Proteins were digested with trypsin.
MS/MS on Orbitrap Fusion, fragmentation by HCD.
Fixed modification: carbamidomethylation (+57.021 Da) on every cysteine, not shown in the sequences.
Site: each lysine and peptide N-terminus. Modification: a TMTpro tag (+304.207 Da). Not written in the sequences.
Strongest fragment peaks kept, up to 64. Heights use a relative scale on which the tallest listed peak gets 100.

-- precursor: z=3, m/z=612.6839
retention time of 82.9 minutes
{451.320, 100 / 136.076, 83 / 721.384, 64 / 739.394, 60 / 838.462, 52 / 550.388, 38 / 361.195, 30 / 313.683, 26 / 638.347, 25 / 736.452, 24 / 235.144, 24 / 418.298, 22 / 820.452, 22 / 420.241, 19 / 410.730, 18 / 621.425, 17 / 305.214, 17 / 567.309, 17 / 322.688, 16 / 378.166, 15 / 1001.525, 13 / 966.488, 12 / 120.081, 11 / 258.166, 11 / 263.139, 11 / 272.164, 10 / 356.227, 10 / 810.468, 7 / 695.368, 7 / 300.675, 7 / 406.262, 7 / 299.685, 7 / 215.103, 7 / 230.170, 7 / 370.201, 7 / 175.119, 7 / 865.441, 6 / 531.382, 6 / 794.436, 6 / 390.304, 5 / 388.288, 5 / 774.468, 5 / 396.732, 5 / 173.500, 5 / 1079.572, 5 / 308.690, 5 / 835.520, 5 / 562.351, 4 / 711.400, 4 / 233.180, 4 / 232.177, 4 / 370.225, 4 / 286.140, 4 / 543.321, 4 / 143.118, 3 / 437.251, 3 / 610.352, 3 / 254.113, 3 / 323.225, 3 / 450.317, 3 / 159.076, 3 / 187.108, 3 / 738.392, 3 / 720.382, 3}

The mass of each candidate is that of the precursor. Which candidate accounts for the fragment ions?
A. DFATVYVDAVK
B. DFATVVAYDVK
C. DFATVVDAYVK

The answer is A, DFATVYVDAVK.

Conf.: 99%
Matched peaks:
  120.081 imm. F
  136.076 imm. Y
  187.108 int(VD-CO)
  215.103 int(VD)
  235.144 int(VY-CO)
  263.139 int(VY)
  286.140 int(VDA)
  305.214 tag ion
  378.166 int(YVD)
  420.241 b1+
  451.320 y1+
  550.388 y2+
  567.309 b2+
  610.352 a3+
  621.425 y3+
  638.347 b3+
  711.400 a4+
  721.384 b4-H2O+
  736.452 y4+
  739.394 b4+
  810.468 a5+
  820.452 b5-H2O+
  835.520 y5+
  838.462 b5+
  1001.525 b6+